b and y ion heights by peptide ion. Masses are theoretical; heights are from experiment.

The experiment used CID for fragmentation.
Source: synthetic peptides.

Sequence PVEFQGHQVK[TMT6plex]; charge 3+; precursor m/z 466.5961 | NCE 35
197.128 | 8 b2 / 302.205 | 1 y3(2+) / 326.171 | 4 b3 / 370.734 | 3 y4(2+)
376.276 | 13 y1 / 398.193 | 6 b7(2+) / 399.245 | 8 y5(2+) / 475.344 | 11 y2
511.756 | 2 b9(2+) / 536.809 | 23 y7(2+) / 601.298 | 100 b5 / 603.403 | 9 y3
650.864 | 32 y9(2+) / 795.378 | 3 b7 / 797.483 | 1 y5

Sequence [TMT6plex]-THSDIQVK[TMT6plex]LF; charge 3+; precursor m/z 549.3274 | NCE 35
335.672 | 7 b4(2+) / 392.214 | 6 b5(2+) / 432.281 | 1 y5(2+) / 456.243 | 100 b6(2+)
468.277 | 1 b2 / 488.823 | 6 y6(2+) / 505.777 | 7 b7(2+) / 636.428 | 9 y3
670.336 | 2 b4 / 684.406 | 4 b8(2+) / 735.497 | 6 y4 / 783.420 | 3 b5
863.555 | 2 y5

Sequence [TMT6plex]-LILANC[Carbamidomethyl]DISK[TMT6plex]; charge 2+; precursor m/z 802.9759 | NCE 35
343.254 | 57 b1 / 376.276 | 34 y1 / 456.338 | 79 b2 / 463.308 | 35 y2
569.422 | 65 b3 / 575.310 | 8 y8(2+) / 576.392 | 100 y3 / 631.852 | 4 y9(2+)
640.460 | 49 b4 / 691.419 | 19 y4 / 754.502 | 25 b5 / 851.449 | 26 y5
914.533 | 9 b6 / 965.492 | 55 y6 / 1029.560 | 95 b7 / 1036.529 | 79 y7
1142.644 | 20 b8 / 1149.614 | 80 y8 / 1229.676 | 14 b9 / 1262.698 | 51 y9

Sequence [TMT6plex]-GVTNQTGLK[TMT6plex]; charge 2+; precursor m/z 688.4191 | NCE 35
287.192 | 33 b1 / 376.276 | 100 y1 / 386.260 | 43 b2 / 487.308 | 33 b3
489.360 | 19 y2 / 545.327 | 5 y8(2+) / 546.381 | 71 y3 / 601.351 | 43 b4
647.429 | 67 y4 / 729.409 | 52 b5 / 775.488 | 24 y5 / 830.457 | 38 b6
887.478 | 24 b7 / 889.530 | 43 y6 / 990.578 | 95 y7 / 1000.562 | 81 b8
1089.646 | 14 y8

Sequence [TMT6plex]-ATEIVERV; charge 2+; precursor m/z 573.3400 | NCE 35
251.653 | 1 y4(2+) / 274.187 | 28 y2 / 301.207 | 10 b1 / 402.255 | 5 b2
403.230 | 4 y3 / 423.240 | 1 y7(2+) / 502.298 | 15 y4 / 514.801 | 100 b7(2+)
531.298 | 43 b3 / 615.382 | 29 y5 / 644.382 | 39 b4 / 743.450 | 48 b5
744.425 | 24 y6 / 845.473 | 22 y7 / 872.493 | 60 b6

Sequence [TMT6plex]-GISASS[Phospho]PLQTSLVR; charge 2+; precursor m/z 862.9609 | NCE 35
274.187 | 1 y2 / 287.192 | 3 b1 / 400.276 | 11 b2 / 457.277 | 1 y8(2+)
474.303 | 7 y4 / 487.308 | 8 b3 / 540.776 | 3 y9(2+) / 558.345 | 12 b4
575.351 | 12 y5 / 645.377 | 6 b5 / 663.327 | 3 y12(2+) / 703.410 | 10 y6
812.375 | 5 b6 / 816.494 | 6 y7 / 913.547 | 100 y8 / 1022.512 | 6 b8
1080.545 | 3 y9 / 1150.571 | 8 b9 / 1167.577 | 3 y10 / 1238.614 | 2 y11
1325.646 | 4 y12 / 1451.734 | 2 b12 / 1550.803 | 5 b13

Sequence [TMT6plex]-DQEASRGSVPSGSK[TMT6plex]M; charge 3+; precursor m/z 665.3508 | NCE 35
345.197 | 26 b1 / 418.231 | 14 y6(2+) / 458.738 | 22 b6(2+) / 467.765 | 3 y7(2+)
473.256 | 9 b2 / 487.249 | 5 b7(2+) / 507.316 | 9 y2 / 530.765 | 28 b8(2+)
580.299 | 22 b9(2+) / 594.348 | 7 y3 / 602.298 | 76 b3 / 617.842 | 3 y10(2+)
628.825 | 7 b10(2+) / 651.370 | 19 y4 / 673.335 | 10 b4 / 696.877 | 53 y12(2+)
700.852 | 3 b12(2+) / 738.402 | 17 y5 / 744.368 | 3 b13(2+) / 760.367 | 12 b5
761.398 | 17 y13(2+) / 825.428 | 83 y14(2+) / 835.455 | 100 y6 / 922.997 | 3 b14(2+)
934.523 | 7 y7 / 1021.555 | 2 y8 / 1060.522 | 5 b8 / 1078.576 | 16 y9
1159.590 | 12 b9

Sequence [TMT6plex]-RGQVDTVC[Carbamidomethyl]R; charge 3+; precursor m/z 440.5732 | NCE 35
175.119 | 13 y1 / 193.639 | 2 b1(2+) / 217.613 | 1 y3(2+) / 222.150 | 2 b2(2+)
268.136 | 1 y4(2+) / 286.179 | 3 b3(2+) / 335.150 | 29 y2 / 335.714 | 5 b4(2+)
386.271 | 8 b1 / 393.227 | 100 b5(2+) / 443.293 | 9 b2 / 493.285 | 25 b7(2+)
535.266 | 49 y4 / 571.351 | 1 b3 / 573.300 | 22 b8(2+) / 650.293 | 18 y5
670.420 | 3 b4 / 749.361 | 3 y6 / 886.494 | 1 b6 / 985.563 | 1 b7